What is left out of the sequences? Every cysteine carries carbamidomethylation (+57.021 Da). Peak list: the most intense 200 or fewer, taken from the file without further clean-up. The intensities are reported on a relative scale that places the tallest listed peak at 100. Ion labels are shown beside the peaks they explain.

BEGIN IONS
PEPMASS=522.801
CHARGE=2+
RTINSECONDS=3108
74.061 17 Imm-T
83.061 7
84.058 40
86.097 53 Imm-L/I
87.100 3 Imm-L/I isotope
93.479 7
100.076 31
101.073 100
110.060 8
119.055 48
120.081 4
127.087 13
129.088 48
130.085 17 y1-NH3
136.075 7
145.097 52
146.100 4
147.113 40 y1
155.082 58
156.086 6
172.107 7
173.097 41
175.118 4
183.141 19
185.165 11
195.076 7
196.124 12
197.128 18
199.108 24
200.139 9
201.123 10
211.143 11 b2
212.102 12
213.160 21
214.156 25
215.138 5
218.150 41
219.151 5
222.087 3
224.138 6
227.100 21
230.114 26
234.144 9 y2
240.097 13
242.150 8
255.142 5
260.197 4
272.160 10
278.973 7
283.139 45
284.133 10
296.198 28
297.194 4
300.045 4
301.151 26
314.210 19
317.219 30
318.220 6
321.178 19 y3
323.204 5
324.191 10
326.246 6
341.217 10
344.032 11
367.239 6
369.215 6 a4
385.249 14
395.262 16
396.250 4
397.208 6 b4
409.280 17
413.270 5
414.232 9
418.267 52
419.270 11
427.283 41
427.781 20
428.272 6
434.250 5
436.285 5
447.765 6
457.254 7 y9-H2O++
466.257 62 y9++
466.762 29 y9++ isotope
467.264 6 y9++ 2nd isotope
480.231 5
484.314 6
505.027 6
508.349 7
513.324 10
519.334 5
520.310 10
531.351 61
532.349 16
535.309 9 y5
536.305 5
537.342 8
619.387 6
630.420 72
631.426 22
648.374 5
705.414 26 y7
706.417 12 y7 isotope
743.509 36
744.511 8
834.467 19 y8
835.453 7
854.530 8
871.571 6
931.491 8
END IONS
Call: LPEGLTISSK
How sure: secure, 99%
Modifications: none; Molecular formula: C46H81N11O16; Theoretical neutral mass: 1043.5863 Da; Share of listed intensity explained: 18%; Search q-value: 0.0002; Taxon: Streptococcus pneumoniae; Observed mass: 1043.587 Da
Probably co-isolated: ATQIVLTVAK, charge 2, m/z 522.33; its peaks: 218.150 -> y2, 301.151 -> b3, 317.219 -> y3, 414.232 -> b4, 418.267 -> y4, 531.351 -> y5, 630.420 -> y6

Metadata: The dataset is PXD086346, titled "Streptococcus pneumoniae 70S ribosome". The sample under study is from Streptococcus pneumoniae TIGR4. Sample details: strain: TIGR4; material: purified 70S ribosome; genotype: wild type; extract: in-gel trypsin digest, three gel slices. Digestion protease: trypsin. Instrument = Q Exactive HF.